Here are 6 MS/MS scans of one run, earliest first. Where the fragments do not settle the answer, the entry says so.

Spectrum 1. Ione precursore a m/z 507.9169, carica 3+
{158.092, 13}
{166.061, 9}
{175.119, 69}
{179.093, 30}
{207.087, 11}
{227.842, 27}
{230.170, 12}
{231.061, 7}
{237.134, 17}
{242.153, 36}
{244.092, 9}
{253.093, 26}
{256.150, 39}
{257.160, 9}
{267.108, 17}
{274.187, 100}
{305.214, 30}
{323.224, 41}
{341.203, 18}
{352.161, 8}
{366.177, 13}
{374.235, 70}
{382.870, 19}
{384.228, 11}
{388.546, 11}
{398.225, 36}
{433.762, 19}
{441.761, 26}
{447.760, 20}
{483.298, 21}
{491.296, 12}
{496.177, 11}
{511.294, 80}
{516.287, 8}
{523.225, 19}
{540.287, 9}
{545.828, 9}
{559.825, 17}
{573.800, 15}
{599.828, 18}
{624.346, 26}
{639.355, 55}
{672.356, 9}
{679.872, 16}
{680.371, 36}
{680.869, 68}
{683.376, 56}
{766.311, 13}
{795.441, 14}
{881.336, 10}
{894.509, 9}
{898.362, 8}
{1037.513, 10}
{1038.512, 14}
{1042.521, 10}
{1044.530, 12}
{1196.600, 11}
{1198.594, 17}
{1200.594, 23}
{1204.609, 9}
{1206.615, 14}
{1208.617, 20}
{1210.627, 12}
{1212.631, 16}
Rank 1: [TMTpro]-S[Dehydrated]HLGNVHDQDN 90%
Elemental formula: C57[13C]7H97N19[15N]2O22
Monoisotopic mass: 1520.7293 Da
Explained intensity: 28%
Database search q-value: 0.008
Observed mass: 1520.729 Da
Labelled peaks: 231.06 -> y2-NH3+, 256.15 -> b2++, 305.21 -> cleaved tag, 341.20 -> b4++, 352.16 -> int VHD, 374.24 -> b1+, 398.23 -> b5++, 447.76 -> b6++, 483.30 -> a2+, 496.18 -> int HDQD, 511.29 -> b2+, 516.29 -> b7++, 573.80 -> b8++, 795.44 -> b5+, 881.34 -> y8-NH3+, 894.51 -> b6+, 898.36 -> y8+

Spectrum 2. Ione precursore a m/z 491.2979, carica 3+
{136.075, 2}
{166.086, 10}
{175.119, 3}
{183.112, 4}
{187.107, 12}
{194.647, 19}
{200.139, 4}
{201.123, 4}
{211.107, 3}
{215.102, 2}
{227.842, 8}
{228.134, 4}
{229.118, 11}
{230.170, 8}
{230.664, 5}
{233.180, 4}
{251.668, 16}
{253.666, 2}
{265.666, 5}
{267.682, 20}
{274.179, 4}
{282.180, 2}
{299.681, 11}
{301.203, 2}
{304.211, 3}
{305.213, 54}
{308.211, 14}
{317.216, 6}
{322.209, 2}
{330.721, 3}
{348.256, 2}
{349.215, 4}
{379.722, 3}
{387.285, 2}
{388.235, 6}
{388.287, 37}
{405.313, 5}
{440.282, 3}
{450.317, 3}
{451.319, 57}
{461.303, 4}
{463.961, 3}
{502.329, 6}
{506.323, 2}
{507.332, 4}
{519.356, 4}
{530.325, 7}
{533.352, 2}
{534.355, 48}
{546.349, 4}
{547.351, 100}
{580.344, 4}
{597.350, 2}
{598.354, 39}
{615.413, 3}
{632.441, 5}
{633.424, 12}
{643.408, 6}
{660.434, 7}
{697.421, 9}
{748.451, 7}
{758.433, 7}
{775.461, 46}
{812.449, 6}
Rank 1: K[TMTpro]NLDVM[Oxidation]K[TMTpro] 60%; alternatively [TMTpro]-KNLDVM[Oxidation]K[TMTpro] 10%
Observed mass: 1470.872 Da
Labelled peaks for the first candidate: 187.11 -> int DV-CO, 200.14 -> int NL-CO, 201.12 -> int LD-CO, 215.10 -> int DV, 228.13 -> int NL, 229.12 -> int LD, 265.67 -> b2-NH3++, 267.68 -> y2-CH4SO++, 274.18 -> b2++, 299.68 -> y2++, 305.21 -> cleaved tag, 317.22 -> y3-CH4SO++, 322.21 -> b3-NH3++, 330.72 -> b3++, 349.22 -> y3++, 379.72 -> b4-NH3++, 388.24 -> b4++, 405.31 -> a1+, 451.32 -> y1+, 519.36 -> a2+, 530.33 -> b2-NH3+, 534.36 -> y2-CH4SO+, 547.35 -> b2+, 580.34 -> y2-H2O+, 598.35 -> y2+, 632.44 -> a3+, 633.42 -> y3-CH4SO+, 643.41 -> b3-NH3+, 660.43 -> b3+, 697.42 -> y3+, 748.45 -> y4-CH4SO+, 758.43 -> b4-NH3+, 775.46 -> b4+, 812.45 -> y4+

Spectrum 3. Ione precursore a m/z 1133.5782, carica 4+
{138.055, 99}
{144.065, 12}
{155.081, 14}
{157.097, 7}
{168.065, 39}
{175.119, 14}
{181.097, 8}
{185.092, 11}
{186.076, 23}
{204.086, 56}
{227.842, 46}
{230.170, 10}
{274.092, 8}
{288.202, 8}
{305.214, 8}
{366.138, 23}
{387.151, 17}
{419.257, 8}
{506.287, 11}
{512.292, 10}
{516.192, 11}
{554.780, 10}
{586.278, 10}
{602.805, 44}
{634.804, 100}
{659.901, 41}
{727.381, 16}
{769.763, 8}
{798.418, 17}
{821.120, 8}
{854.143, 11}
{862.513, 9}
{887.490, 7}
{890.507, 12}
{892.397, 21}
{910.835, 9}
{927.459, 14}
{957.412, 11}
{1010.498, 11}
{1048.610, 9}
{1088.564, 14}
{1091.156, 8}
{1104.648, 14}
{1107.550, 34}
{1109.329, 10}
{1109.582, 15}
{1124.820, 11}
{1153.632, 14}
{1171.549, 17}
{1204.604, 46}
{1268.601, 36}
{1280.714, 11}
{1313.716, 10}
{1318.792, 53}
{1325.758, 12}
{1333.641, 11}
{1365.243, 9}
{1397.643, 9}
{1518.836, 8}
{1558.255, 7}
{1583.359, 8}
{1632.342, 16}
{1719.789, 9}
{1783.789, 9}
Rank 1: [TMTpro]-NSPVTK[TMTpro]T[Phospho]PPRDLPTIPGVTSPSSDEPPM[Oxidation]EASQSHLR via the M+1 peak 60%; alternatively [TMTpro]-NS[Phospho]PVTK[TMTpro]TPPRDLPTIPGVTSPSSDEPPM[Oxidation]EASQSHLR via the M+1 peak 15%; alternatively [TMTpro]-NSPVT[Phospho]K[TMTpro]TPPRDLPTIPGVTSPSSDEPPM[Oxidation]EASQSHLR via the M+1 peak 10%
Observed mass: 4530.284 Da (M+1 peak)
Labelled peaks for the first candidate: 175.12 -> y1+, 288.20 -> y2+, 305.21 -> cleaved tag, 387.15 -> int PSSD, 419.26 -> b1+, 506.29 -> b2+, 512.29 -> y4+, 516.19 -> int PSSDE, 586.28 -> y10++, 602.81 -> y11-CH4SO++, 634.80 -> y11++, 659.90 -> b7-H3PO4++, 727.38 -> y6+, 798.42 -> y7+, 887.49 -> b19+++, 892.40 -> y16++, 927.46 -> y8+, 1010.50 -> y9-CH4SO+, 1104.65 -> b15-H3PO4++, 1107.55 -> y10-CH4SO+, 1153.63 -> b15++, 1171.55 -> y10+, 1204.60 -> y11-CH4SO+, 1268.60 -> y11+, 1318.79 -> b7-H3PO4+, 1333.64 -> y12-CH4SO+, 1365.24 -> b20-H2O++, 1397.64 -> y12+, 1719.79 -> y16-CH4SO+, 1783.79 -> y16+

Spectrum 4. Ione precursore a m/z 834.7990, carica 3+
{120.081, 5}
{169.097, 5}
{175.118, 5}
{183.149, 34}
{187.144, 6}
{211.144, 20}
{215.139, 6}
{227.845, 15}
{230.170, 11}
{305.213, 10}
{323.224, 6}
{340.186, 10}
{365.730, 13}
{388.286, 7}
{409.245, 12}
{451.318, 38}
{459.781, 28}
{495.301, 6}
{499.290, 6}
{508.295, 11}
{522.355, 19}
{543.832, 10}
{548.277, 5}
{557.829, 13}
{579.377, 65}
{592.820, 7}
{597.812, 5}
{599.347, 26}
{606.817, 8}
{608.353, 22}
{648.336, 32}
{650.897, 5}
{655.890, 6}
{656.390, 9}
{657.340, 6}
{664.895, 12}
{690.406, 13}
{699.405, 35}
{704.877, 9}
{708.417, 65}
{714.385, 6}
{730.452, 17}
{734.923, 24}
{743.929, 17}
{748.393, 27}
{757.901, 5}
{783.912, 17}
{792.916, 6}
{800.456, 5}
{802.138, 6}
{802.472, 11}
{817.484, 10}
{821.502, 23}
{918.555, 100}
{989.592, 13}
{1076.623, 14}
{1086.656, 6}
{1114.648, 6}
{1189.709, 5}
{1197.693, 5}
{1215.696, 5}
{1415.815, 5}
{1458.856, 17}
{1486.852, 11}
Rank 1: [TMTpro]-RSLS[Phospho]SPTVTLSAPLEGAK[TMTpro] 75%; alternatively [TMTpro]-RS[Phospho]LSSPTVTLSAPLEGAK[TMTpro] 15%; alternatively [TMTpro]-RSLSS[Phospho]PTVTLSAPLEGAK[TMTpro] 5%
Observed mass: 2501.375 Da
Labelled peaks for the first candidate: 169.10 -> int AP, 183.15 -> int PL-CO, 187.14 -> int TL-CO, 211.14 -> int PL, 215.14 -> int TL, 305.21 -> cleaved tag, 340.19 -> int PLE, 365.73 -> b4-H3PO4++, 409.25 -> b5-H3PO4++, 451.32 -> y1+, 459.78 -> y6++, 495.30 -> y7++, 508.30 -> b7-H3PO4++, 522.36 -> y2+, 548.28 -> b7-H2O++, 557.83 -> b8-H3PO4++, 579.38 -> y3+, 597.81 -> b8-H2O++, 606.82 -> b8++, 608.35 -> b9-H3PO4++, 648.34 -> b9-H2O++, 657.34 -> b9++, 664.90 -> b10-H3PO4++, 690.41 -> y4-H2O+, 704.88 -> b10-H2O++, 708.42 -> y4+, 730.45 -> b4-H3PO4+, 743.93 -> b12-H3PO4++, 748.39 -> b11-H2O++, 783.91 -> b12-H2O++, 792.92 -> b12++, 802.14 -> precursor-H3PO4+++, 802.47 -> precursor-H3PO4+++ isotope, 817.48 -> b5-H3PO4+, 821.50 -> y5+, 918.56 -> y6+, 989.59 -> y7+, 1076.62 -> y8+, 1114.65 -> b8-H3PO4+, 1189.71 -> y9+, 1215.70 -> b9-H3PO4+, 1415.82 -> b11-H3PO4+, 1486.85 -> b12-H3PO4+

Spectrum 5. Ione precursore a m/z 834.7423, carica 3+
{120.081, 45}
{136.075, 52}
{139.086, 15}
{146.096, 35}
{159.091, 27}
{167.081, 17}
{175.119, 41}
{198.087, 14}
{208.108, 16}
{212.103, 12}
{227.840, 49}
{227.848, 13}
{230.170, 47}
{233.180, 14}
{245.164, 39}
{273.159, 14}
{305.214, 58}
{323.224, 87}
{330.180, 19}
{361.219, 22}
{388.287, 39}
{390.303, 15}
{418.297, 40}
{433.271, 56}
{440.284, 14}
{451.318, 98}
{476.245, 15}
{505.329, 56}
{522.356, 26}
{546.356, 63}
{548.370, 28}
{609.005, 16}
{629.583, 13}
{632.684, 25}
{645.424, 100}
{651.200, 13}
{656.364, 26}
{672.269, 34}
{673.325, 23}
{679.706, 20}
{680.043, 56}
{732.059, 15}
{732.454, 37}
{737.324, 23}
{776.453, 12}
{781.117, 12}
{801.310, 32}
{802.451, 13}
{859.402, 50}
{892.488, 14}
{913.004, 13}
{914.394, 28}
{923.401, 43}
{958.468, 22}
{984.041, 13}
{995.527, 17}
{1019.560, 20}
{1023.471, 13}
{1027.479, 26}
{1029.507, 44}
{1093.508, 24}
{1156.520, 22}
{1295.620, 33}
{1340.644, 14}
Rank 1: [TMTpro]-QLVSC[Carbamidomethyl]SSDGGIAVWNM[Oxidation]DVSR via the M+1 peak 98%
Elemental formula: C98[13C]7H170N28[15N]2O36S2
Monoisotopic mass: 2500.2011 Da
Explained intensity: 36%
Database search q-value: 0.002
Observed mass: 2501.205 Da (M+1 peak)
Labelled peaks: 159.09 -> immonium W, 175.12 -> y1+, 305.21 -> cleaved tag, 361.22 -> y3+, 433.27 -> b1+, 476.25 -> y4+, 546.36 -> b2+, 645.42 -> b3+, 673.33 -> y6-CH4SO+, 732.45 -> b4+, 737.32 -> y6+, 859.40 -> y7-CH4SO+, 892.49 -> b5+, 923.40 -> y7+, 958.47 -> y8-CH4SO+, 1029.51 -> y9-CH4SO+, 1093.51 -> y9+, 1295.62 -> b10+

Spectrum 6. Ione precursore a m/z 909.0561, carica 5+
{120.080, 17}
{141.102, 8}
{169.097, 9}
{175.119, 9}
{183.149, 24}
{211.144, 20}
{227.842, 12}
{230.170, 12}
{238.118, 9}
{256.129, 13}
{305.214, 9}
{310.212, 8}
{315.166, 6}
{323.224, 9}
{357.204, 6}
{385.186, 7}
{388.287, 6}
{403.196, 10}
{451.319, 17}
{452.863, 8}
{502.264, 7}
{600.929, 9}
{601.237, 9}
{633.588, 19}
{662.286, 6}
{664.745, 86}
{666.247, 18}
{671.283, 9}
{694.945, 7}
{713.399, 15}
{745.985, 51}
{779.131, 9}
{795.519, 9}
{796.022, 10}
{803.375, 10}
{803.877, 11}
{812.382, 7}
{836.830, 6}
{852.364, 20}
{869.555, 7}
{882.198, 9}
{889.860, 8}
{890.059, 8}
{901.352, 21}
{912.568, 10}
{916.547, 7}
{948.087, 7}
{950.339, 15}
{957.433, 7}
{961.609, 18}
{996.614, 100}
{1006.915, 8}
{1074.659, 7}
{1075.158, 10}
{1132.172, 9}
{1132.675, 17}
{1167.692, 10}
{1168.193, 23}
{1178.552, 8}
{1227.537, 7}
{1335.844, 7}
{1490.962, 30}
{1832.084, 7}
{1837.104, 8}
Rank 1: [TMTpro]-RHDSS[Phospho]GS[Phospho]GHS[Phospho]AFEPLVANGVPASFVPK[TMTpro]PGSLK[TMTpro]R 25%; alternatively [TMTpro]-RHDS[Phospho]SGS[Phospho]GHS[Phospho]AFEPLVANGVPASFVPK[TMTpro]PGSLK[TMTpro]R 20%; alternatively [TMTpro]-RHDS[Phospho]S[Phospho]GSGHS[Phospho]AFEPLVANGVPASFVPK[TMTpro]PGSLK[TMTpro]R 20%; alternatively [TMTpro]-RHDS[Phospho]S[Phospho]GS[Phospho]GHSAFEPLVANGVPASFVPK[TMTpro]PGSLK[TMTpro]R 20%
Observed mass: 4540.244 Da
Labelled peaks for the first candidate: 120.08 -> immonium F, 141.10 -> int PA-CO, 169.10 -> int PA, 175.12 -> y1+, 183.15 -> int PL-CO, 211.14 -> int PL, 238.12 -> int PAS-H2O, 256.13 -> int PAS, 305.21 -> cleaved tag, 310.21 -> int PLV, 357.20 -> b3++, 403.20 -> int PASF, 502.26 -> int PASFV, 664.75 -> y13+++, 666.25 -> b14+++, 713.40 -> b3+, 745.99 -> y8++, 795.52 -> y9++, 796.02 -> y9++ isotope, 836.83 -> b12-H3PO4++, 901.35 -> b13-H3PO4++, 912.57 -> y11++, 948.09 -> y12++, 950.34 -> b13++, 961.61 -> y6+, 996.61 -> y13++, 1074.66 -> y15++, 1075.16 -> y15++ isotope, 1490.96 -> y8+

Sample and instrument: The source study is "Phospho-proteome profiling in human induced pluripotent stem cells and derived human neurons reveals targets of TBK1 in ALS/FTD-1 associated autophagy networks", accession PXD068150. Taxon: Homo sapiens. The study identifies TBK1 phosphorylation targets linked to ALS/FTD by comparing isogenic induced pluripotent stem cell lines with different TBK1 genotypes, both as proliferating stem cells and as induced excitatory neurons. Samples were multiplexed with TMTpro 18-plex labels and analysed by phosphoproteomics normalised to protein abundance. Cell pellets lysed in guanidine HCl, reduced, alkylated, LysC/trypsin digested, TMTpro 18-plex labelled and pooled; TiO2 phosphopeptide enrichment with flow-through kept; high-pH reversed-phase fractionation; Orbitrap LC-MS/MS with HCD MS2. Sample details: method: TMTpro 18-plex, Orbitrap HCD MS2. Protease: trypsin. MS2 fragmentation method: HCD.